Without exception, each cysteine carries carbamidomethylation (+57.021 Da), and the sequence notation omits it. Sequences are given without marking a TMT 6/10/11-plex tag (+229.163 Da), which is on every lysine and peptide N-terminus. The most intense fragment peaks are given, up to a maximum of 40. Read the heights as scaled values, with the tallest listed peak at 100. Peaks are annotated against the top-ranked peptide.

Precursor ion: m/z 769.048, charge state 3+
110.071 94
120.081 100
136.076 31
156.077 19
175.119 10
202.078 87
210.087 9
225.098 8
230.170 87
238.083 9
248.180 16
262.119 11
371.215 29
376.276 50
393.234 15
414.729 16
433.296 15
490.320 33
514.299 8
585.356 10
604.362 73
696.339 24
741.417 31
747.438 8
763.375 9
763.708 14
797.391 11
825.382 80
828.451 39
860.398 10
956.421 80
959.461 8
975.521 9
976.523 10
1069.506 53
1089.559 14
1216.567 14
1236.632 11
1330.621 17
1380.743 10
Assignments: y(1) +K = 376.276; y(2) +N = 490.320; y(3) +N = 604.362; y(4) +H = 741.417; y(4) 2+ = 371.215; y(5) +S = 828.451; y(5) 2+ = 414.729; y(6) +F = 975.521; y(7) +N = 1089.559; y(8) +F = 1236.632; b(1) +Y = 393.234; b(4) +SSE = 696.339; b(5) +E = 825.382; b(6) +M = 956.421; b(7) +L = 1069.506; b(8) +F = 1216.567; b(9) +N = 1330.621; a(5) = 797.391; precursor-NH3 3+ = 763.375; internal-SH = 225.098; internal-FN = 262.119; H immonium = 110.071; F immonium = 120.081; Y immonium = 136.076; tag ion = 230.170; precursor-NH3 3+ 13C = 763.708; y(6) 13C = 976.523
Call: YSSEEMLFNFSHNNK (99%)
Modified residues: only the fixed ones
Molecular formula: C97[13C]8H155N23[15N]2O31S
Bond coverage: 12 of 14
Observed mass: 2304.122 Da
Order not shown by the fragments: S2-E4

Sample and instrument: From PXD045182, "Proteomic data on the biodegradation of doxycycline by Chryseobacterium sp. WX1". This sample is of Chryseobacterium sp. P567 origin. The sample: strain: WX1; material: cells; time: 24 h; medium: doxycycline degradation medium. Digestion protease: trypsin. These are HCD spectra acquired on Orbitrap Exploris 480.